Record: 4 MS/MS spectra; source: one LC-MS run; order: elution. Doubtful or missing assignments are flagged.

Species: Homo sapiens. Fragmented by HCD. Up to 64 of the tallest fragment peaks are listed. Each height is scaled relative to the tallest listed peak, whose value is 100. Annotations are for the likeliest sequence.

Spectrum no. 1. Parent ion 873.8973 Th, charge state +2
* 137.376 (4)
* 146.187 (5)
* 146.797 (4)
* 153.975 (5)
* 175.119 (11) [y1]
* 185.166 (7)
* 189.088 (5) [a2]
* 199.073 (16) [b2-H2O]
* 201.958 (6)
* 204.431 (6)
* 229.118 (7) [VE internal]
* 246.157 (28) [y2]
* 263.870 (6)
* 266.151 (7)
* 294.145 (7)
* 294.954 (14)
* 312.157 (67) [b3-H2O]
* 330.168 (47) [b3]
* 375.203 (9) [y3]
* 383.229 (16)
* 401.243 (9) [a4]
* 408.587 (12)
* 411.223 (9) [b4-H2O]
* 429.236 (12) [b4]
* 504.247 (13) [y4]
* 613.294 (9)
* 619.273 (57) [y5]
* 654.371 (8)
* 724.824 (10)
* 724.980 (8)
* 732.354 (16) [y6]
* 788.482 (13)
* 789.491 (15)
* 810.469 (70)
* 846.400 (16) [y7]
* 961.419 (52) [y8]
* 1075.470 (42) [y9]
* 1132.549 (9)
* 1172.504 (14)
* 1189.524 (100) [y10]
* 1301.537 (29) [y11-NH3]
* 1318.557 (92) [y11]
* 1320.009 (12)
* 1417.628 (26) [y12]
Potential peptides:
* ESLVENNDNIDEEAR (confidence 99%)

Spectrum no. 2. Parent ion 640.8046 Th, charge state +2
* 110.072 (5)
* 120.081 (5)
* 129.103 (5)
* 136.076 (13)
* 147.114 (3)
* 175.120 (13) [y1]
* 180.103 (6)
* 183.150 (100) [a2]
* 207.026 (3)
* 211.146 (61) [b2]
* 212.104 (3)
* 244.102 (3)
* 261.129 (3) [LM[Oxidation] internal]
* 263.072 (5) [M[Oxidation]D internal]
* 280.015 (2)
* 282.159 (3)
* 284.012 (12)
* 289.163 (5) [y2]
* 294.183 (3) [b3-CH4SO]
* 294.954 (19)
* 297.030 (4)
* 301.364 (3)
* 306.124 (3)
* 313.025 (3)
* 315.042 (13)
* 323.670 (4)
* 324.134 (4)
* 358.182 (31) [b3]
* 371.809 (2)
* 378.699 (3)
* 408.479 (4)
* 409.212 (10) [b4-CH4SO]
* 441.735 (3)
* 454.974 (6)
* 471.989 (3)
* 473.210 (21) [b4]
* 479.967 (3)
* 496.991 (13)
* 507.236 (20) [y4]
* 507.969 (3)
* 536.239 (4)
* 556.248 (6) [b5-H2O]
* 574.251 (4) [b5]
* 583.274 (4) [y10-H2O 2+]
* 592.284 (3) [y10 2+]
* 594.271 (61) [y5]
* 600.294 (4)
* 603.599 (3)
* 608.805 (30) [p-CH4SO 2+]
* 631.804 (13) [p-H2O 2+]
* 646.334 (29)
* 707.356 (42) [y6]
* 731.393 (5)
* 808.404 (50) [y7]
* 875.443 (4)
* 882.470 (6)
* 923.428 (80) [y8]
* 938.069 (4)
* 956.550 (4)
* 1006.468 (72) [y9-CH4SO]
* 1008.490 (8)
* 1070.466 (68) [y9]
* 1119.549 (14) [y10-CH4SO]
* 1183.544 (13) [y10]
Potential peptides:
* PLM[Oxidation]DTLSSMNR (confidence 99%)

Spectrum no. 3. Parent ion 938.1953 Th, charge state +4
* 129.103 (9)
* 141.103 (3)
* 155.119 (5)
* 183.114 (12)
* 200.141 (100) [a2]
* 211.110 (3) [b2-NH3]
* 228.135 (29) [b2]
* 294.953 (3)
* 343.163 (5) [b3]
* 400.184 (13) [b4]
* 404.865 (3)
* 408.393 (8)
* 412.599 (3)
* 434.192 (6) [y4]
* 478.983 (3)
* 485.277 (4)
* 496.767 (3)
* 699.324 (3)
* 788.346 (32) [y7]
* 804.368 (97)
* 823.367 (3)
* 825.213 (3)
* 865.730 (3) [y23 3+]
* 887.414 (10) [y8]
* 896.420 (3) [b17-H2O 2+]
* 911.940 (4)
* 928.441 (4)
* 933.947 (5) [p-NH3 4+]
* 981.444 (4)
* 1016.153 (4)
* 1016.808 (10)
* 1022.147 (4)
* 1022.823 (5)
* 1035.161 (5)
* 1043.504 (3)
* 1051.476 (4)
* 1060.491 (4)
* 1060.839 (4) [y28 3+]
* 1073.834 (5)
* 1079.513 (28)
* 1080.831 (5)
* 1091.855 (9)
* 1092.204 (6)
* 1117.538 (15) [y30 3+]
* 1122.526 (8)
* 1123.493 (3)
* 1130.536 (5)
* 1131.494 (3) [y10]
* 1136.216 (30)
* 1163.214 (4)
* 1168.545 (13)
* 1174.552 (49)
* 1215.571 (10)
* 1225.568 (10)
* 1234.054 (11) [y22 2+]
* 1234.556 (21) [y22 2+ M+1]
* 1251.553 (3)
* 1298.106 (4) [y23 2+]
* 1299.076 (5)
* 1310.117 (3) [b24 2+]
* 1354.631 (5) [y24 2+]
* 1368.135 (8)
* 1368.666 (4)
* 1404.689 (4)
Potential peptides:
* NIDGIGDQ[Deamidated]EVIKPENGEHQDSTLKEDVPEQGKDD (confidence 50%)
* NIDGIGDQEVIKPEN[Deamidated]GEHQDSTLKEDVPEQGKDD (confidence 20%)
* NIDGIGDQEVIKPENGEHQDSTLKEDVPEQGKDD via the M+1 peak (confidence 15%)

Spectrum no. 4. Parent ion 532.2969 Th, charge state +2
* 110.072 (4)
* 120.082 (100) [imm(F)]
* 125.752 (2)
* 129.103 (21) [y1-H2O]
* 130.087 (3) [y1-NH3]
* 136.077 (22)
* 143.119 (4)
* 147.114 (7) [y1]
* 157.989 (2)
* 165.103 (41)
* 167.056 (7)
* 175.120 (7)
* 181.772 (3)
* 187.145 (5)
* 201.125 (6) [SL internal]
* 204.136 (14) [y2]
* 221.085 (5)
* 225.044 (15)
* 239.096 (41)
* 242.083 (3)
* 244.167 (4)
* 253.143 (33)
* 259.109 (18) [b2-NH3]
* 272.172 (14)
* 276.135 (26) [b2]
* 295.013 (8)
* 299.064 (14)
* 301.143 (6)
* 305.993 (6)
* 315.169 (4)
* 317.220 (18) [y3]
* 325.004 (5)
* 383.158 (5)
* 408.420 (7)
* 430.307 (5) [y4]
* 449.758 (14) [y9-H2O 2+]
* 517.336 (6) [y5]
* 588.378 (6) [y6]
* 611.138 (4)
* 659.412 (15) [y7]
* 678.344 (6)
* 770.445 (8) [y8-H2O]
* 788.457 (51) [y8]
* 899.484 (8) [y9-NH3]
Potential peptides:
* FQEAASLLGK (confidence 99%)